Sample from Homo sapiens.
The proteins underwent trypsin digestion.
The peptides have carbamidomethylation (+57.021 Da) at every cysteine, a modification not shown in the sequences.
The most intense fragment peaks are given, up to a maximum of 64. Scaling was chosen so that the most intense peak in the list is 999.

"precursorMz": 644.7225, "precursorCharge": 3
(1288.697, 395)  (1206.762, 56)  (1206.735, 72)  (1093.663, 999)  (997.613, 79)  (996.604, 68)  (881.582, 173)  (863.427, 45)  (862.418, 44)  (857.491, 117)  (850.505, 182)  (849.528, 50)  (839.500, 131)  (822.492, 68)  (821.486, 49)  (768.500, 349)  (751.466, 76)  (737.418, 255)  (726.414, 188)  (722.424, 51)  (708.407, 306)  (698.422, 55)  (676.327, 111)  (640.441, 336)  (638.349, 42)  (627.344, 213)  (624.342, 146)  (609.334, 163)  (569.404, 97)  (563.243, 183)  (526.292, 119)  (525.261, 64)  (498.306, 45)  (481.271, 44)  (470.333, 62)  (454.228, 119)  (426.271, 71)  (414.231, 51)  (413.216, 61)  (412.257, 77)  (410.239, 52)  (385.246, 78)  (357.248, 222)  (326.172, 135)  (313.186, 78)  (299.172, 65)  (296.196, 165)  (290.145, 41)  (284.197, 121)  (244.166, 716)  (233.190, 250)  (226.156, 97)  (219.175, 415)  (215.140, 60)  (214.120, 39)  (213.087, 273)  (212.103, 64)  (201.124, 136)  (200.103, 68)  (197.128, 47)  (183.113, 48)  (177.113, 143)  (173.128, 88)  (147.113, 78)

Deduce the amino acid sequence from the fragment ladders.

The precursor m/z of 644.7225 at charge 3+ translates to a neutral mass of 1931.146 Da.

y series, C-terminal residue first, counted from water plus a proton (19.018):
y1 147.113: +128.095 = K
y2 244.166: +97.053 = P
y3 357.248: +113.082 = L/I
y4 470.333: +113.085 = L/I
y5 569.404: +99.071 = V
y6 640.441: +71.037 = A
y7 768.500: +128.059 = Q
y8 881.582: +113.082 = L/I
y9 996.604: +115.022 = possibly D
y10 1093.663: +97.059 = P
y11 1206.735: +113.072 = L/I
End of the y ladder to MH+: 725.42 = a gap, left open

b ladder as read from the N-terminus, with a proton (1.007) as the base:
b2 201.124: +200.117 = a gap that could be L/I + S, or T + V
b4 385.246: +184.122 = a gap that could be A + L/I
b ion 627.344: +242.098 = a gap that could be N + Q
b ion 726.414: +99.070 = V
b ion 839.500: +113.086 = L/I

These singly charged ions give only part of the sequence: <200.117><184.122><242.098>VLP<115.022>LQAVLLPK. Each L may be isoleucine.

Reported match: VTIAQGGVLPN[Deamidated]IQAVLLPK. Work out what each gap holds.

Gap 200.117 -> VT (200.116)
Gap 184.122 -> IA (184.121)
Gap 242.098 -> QGG (242.102)
Gap 115.022 -> N[Deamidated] (115.027)
Peptide mass: 1931.146 Da (calculated).

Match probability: 99%
Peaks accounted for: 147.113 = y1 | 173.128 = a2 | 183.113 = b2-H2O | 197.128 = int TI-H2O | 200.103 = int AQ | 201.124 = b2 | 213.087 = int PN[Deamidated] | 214.120 = int GGV | 215.140 = int TI | 226.156 = y2-H2O | 244.166 = y2 | 284.197 = int AVL | 296.196 = b3-H2O | 299.172 = int QAV | 313.186 = int IAQ | 326.172 = int LPN[Deamidated] | 357.248 = y3 | 385.246 = b4 | 412.257 = int IQAV | 454.228 = int PN[Deamidated]IQ | 470.333 = y4 | 569.404 = y5 | 609.334 = b7-H2O | 627.344 = b7 | 640.441 = y6 | 698.422 = a8 | 708.407 = b8-H2O | 726.414 = b8 | 751.466 = y7-NH3 | 768.500 = y7 | 821.486 = b9-H2O | 839.500 = b9 | 881.582 = y8 | 996.604 = y9 | 997.613 = y9 isotope | 1093.663 = y10 | 1206.735 = y11